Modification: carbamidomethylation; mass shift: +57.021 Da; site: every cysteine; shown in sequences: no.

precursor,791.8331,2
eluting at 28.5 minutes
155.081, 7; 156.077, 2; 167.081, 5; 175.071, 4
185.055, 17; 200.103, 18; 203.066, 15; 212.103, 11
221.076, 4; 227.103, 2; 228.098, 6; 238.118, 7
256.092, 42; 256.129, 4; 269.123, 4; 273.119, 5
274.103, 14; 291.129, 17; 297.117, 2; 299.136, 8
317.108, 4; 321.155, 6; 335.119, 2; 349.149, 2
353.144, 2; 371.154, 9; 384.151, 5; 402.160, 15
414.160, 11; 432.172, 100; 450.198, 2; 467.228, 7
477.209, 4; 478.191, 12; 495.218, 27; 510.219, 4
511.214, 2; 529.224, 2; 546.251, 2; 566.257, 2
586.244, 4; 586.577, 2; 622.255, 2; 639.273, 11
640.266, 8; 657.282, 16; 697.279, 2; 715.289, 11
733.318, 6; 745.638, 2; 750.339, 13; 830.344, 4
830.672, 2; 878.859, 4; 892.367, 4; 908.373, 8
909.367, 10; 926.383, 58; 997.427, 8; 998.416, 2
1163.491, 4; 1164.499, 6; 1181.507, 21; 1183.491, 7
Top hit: DSAQPSAPNGPEPGGSD (high)
Modifications: none; Calculated mass: 1581.6543 Da; Mass error: -1.7 ppm; Intensity explained: 74%; Bond coverage: 9 of 16; Protein: Leucine-rich repeats and immunoglobulin-like domains protein 1 (LRIG1, Q96JA1); Residues the ladder does not order: D1-S2, P5-S6, P8-N9, G10-E12, S16-D17
Explained peaks:
int. GP: 155.08
a2: 175.07
b2-H2O: 185.06
int. AQ: 200.10
b2: 203.07
int. PN: 212.10
y2: 221.08
int. PE: 227.10
int. PSA-H2O: 238.12
b3-H2O: 256.09
int. PSA: 256.13
int. PNG: 269.12
b3: 274.10
int. PGGS: 299.14
y4-H2O: 317.11
y4: 335.12
b4-H2O: 384.15
b4: 402.16
y5-H2O: 414.16
y5: 432.17
int. PNGPE: 495.22
b6: 586.24
b7-H2O: 639.27
b7: 657.28
y8-H2O: 697.28
y8: 715.29
b10-NH3: 908.37
y10: 926.38
y11: 997.43
y13-H2O: 1163.49
y13-H2O isotope: 1164.50
y13: 1181.51

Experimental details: The analysed material came from Homo sapiens. The method of fragmentation was HCD.